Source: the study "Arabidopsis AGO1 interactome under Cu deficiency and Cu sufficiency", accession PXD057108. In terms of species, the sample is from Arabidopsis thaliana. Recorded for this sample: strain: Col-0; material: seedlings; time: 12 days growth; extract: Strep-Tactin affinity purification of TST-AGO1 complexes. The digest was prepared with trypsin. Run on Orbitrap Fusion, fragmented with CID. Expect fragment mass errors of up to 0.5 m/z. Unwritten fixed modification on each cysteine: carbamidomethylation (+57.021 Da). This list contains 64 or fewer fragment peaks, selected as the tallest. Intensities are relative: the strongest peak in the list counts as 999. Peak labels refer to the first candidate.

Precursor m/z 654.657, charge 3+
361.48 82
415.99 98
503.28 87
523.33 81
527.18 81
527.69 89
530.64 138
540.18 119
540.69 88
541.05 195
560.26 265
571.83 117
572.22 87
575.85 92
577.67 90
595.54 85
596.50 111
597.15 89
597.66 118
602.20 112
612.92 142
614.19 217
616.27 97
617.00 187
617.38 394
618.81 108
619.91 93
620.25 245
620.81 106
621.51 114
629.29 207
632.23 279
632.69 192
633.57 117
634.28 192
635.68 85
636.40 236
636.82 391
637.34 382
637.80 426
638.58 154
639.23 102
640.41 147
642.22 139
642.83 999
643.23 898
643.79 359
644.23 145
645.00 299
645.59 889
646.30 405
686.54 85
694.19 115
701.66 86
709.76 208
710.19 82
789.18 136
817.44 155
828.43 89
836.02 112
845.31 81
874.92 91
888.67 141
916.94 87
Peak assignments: 523.33 -> y9++; 710.19 -> y13++; 817.44 -> y16++; 617.38 -> y18+++; 789.18 -> y15++ or b9; 845.31 -> y7 or b17++
Candidate sequences:
1) [+42.0106]-ATNGSASSAQLSQKEADVR (confidence 90%)
Mods: acetylation on the N-terminus
Monoisotopic mass: 1960.9450 Da
Matched intensity: 7%
Backbone bonds with an ion: 4 of 18
Residues whose order the peaks leave open: T2-N3, G4-A6, S7-Q10, L11-R19